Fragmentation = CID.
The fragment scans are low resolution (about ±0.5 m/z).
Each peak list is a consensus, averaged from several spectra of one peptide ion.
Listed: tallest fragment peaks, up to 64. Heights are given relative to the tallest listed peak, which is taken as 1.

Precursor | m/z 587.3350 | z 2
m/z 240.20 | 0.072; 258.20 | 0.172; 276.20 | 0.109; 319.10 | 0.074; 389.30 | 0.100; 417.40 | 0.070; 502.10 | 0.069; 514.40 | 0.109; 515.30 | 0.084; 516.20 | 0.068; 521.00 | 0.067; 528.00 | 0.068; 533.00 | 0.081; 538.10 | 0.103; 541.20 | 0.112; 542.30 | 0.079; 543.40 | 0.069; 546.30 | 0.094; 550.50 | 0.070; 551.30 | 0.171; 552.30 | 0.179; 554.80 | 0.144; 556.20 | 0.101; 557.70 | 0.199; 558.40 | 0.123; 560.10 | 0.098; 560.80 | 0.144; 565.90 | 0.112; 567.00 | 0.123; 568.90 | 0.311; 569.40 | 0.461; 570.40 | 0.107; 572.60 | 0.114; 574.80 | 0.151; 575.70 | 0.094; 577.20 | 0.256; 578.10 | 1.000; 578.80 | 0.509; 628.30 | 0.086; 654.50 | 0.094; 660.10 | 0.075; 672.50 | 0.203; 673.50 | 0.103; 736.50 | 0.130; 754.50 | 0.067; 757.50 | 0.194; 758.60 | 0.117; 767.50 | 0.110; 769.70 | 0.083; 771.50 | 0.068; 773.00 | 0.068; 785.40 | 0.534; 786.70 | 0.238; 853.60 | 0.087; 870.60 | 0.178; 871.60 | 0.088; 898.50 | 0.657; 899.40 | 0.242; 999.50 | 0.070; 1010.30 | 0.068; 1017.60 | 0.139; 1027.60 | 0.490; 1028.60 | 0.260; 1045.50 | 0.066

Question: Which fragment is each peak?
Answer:
  276.20 y2 +EK
  757.50 y7
  1017.60 y9 +PY
  417.40 b3 +RPY
  514.40 b4 +P
  672.50 b6 +AS
  785.40 b7 +I
  898.50 b8 +I
  1027.60 b9 +E
  258.20 y2-H2O
  767.50 b7-H2O
  870.60 a8
  389.30 y3 or a3
  578.10 precursor-H2O^2
  673.50 b6 13C
  758.60 y7 13C
  899.40 b8 13C
  1028.60 b9 13C

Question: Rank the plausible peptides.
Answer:
1. RPYPASIIEK (prob. 0.99)

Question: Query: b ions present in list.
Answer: b3, b4, b6, b7, b8 and b9.